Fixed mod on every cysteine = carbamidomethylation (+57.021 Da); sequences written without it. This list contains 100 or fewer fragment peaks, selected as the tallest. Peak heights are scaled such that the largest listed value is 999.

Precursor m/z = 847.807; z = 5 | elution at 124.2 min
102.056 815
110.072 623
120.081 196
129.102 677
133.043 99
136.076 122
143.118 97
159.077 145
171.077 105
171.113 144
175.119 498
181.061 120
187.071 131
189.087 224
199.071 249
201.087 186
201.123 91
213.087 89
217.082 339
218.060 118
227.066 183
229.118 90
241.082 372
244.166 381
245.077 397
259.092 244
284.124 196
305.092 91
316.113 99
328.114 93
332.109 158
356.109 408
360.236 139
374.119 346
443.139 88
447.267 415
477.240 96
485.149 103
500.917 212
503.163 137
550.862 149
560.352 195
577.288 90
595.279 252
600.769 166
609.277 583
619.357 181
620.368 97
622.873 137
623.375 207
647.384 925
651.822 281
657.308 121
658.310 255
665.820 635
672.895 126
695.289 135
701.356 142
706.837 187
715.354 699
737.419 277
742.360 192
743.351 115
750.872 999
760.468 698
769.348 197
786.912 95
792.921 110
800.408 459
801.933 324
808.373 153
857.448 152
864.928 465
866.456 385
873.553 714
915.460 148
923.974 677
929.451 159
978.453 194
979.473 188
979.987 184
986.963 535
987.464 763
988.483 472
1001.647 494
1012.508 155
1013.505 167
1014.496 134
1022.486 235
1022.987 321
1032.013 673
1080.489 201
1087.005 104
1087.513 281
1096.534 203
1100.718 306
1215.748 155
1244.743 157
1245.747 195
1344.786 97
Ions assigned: 102.056 immonium E | 110.072 immonium H | 133.043 a1 | 143.118 internal VA-CO | 159.077 internal DA-CO | 171.113 internal VA | 175.119 y1 | 187.071 internal DA | 189.087 internal ES-CO | 199.071 internal ES-H2O | 201.087 internal AE | 201.123 internal IS | 217.082 internal ES | 218.060 b2 | 227.066 internal ED-H2O | 229.118 internal VE | 241.082 internal EE-H2O | 245.077 internal ED | 259.092 internal EE | 305.092 b3 | 316.113 internal EDA | 332.109 internal SED | 356.109 internal EED-H2O | 360.236 y3 | 374.119 internal EED | 447.267 y4 | 477.240 b14^3 | 500.917 b15^3 | 503.163 internal EDEE | 550.862 y10^2 | 560.352 y5 | 600.769 b12-NH3^2 | 609.277 b12^2 | 647.384 y6 | 657.308 b13-NH3^2 | 658.310 b19^3 | 665.820 b13^2 | 672.895 y12^2 | 695.289 b7 | 706.837 b14-NH3^2 | 715.354 b14^2 | 737.419 y13^2 | 742.360 b15-NH3^2 | 750.872 b15^2 | 760.468 y7 | 800.408 b16^2 | 801.933 y14^2 | 808.373 b8 | 857.448 y15-H2O^2 | 864.928 b17^2 | 866.456 y15^2 | 873.553 y8 | 915.460 y16-NH3^2 | 923.974 y16^2 | 929.451 b18^2 | 978.453 b19-NH3^2 | 979.987 y17-NH3^2 | 986.963 b19^2 | 987.464 b19^2+i | 1001.647 y9 | 1022.486 b20^2 | 1022.987 b20^2+i | 1032.013 y18^2 | 1080.489 b11 | 1087.005 b21^2 | 1096.534 y19^2 | 1100.718 y10 | 1215.748 y11 | 1344.786 y12
Candidate: CGSGPVHISGQHLVAVEEDAESEDEEEEDVKLLSISGKR - 99%
Formula: C176H284N50O69S
Backbone bonds with an ion: 30 of 38
Protein match: Nucleophosmin (NPM1, P06748)
Organism: Homo sapiens
Neutral mass: 4233.999 Da
Residues the ladder does not order: C1-G2, G4-H7, S9-Q11, S22-E23, G37-K38

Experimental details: Source organism: Homo sapiens. Conditions of this sample: material: peripheral blood mononuclear cells; treatment: inflammatory stimulation; extract: nuclear proteins; method: Q Exactive LC-MS/MS. The proteins were cleaved with trypsin. Acquired with HCD fragmentation.